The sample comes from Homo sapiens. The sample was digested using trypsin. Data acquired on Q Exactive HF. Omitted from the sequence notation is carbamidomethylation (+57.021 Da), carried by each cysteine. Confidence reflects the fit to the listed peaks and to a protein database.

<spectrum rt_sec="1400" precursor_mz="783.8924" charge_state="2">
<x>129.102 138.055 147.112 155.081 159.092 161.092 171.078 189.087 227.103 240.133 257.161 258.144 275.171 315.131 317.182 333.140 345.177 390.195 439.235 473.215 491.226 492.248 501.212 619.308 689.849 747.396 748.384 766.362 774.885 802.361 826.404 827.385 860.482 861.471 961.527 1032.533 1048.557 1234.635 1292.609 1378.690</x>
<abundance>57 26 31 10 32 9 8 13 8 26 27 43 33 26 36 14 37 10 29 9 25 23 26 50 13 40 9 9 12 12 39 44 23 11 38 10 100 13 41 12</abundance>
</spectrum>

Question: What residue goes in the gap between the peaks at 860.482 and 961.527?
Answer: They sit 101.045 apart, and that matches threonine (T) (residue mass 101.048).

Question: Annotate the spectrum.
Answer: y1 147.112, y2 275.171, y3 390.195, y5 619.308, y6 747.396, y7 860.482, y8 961.527, y9 1048.557, y10 1234.635, y12 1378.690, y12(2+) 689.849, b2 189.087, b4 333.140, b12 1292.609, y1-H2O 129.102, y2-H2O 257.161, y2-NH3 258.144, b2-H2O 171.078, b4-H2O 315.131, b5-H2O 501.212, b8-H2O 802.361, a2 161.092, precursor-H2O(2+) 774.885, immonium W 159.092

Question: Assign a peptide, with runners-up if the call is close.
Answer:
- STGSWSTLKTQDQK, probability 0.99

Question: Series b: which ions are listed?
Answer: b2, b4 and b12.

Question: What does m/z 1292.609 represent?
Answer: The ion b12 gives the peak at m/z 1292.609; it corresponds to the first 12 residues (STGSWSTLKTQD), charge 1+.